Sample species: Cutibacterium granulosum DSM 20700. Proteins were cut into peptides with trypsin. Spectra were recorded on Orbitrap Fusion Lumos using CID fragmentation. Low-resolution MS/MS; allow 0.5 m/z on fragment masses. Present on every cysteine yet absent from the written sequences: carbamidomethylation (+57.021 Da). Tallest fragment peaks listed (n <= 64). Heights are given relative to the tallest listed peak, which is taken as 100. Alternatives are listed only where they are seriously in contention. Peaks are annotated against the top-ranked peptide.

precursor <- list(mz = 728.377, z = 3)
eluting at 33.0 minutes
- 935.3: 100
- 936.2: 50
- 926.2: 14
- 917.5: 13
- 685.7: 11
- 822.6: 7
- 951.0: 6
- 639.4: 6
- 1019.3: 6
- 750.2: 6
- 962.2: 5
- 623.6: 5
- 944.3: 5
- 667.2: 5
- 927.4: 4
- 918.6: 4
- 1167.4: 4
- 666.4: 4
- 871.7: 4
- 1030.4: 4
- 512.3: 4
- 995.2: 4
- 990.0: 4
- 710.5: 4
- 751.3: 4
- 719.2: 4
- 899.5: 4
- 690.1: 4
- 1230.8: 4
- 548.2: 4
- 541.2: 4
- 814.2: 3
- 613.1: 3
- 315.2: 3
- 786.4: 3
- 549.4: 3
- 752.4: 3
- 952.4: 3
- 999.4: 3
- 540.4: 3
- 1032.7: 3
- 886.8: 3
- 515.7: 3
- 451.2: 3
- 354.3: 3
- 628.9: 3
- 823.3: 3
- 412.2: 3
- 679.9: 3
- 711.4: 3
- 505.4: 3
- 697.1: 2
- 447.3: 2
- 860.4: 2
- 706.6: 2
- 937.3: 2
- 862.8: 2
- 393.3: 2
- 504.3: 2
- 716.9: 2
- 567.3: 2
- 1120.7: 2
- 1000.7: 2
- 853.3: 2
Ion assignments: 447.3 -> y3+, 685.7 -> y5+, 786.4 -> y6+, 917.5 -> y7+, 1230.8 -> y10+, 886.8 -> y16++, 935.3 -> y17++, 315.2 -> b3+, 540.4 -> b6+, 1019.3 -> b19++, 899.5 -> y7-H2O+, 926.2 -> y17-H2O++, 918.6 -> y7+ isotope
Proposed sequence: SVKPGAPQGMSLLMTHTYHK
Confidence: 99%
Elemental formula: C96H155N27O27S2; Calculated mass: 2182.1027 Da; Order not shown by the fragments: S1-K3, G5-A6, P7-M10, S11-L13, H16-T17, Y18-H19